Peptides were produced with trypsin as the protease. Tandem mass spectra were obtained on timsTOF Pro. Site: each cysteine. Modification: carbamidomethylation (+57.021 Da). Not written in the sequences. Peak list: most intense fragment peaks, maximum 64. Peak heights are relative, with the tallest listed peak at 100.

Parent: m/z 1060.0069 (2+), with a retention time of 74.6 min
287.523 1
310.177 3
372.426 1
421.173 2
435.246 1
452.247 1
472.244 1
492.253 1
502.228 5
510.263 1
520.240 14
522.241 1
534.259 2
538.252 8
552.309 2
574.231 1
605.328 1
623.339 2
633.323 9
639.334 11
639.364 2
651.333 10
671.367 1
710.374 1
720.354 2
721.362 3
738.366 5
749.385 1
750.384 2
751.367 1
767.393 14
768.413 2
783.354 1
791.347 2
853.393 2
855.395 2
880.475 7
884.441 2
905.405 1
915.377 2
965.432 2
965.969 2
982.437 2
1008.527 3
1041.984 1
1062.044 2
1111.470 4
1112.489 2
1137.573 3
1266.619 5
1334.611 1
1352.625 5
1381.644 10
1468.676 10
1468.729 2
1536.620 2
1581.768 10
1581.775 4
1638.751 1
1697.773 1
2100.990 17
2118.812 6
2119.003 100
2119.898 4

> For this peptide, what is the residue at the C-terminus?
Lysine, symbol K.

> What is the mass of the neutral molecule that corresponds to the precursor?
The calculation (m/z − 1.00728) × 2 returns 2117.999 Da.

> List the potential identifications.
TSYSVLSDEEQIQSEIYK [99%]

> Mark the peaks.
310.18: y2; 552.31: y4; 639.33: y5; 767.39: y6; 880.48: y7; 1008.53: y8; 1137.57: y9; 1266.62: y10; 1381.64: y11; 1468.68: y12; 1581.77: y13; 884.44: y15++; 965.97: y16++; 538.25: b5; 651.33: b6; 738.37: b7; 853.39: b8; 982.44: b9; 1111.47: b10; 1352.63: b12; 749.39: y6-H2O; 421.17: b4-H2O; 520.24: b5-H2O; 633.32: b6-H2O; 720.35: b7-H2O; 1334.61: b12-H2O; 623.34: a6; 710.37: a7; 2119.00: prec

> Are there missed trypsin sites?
No missed cleavages.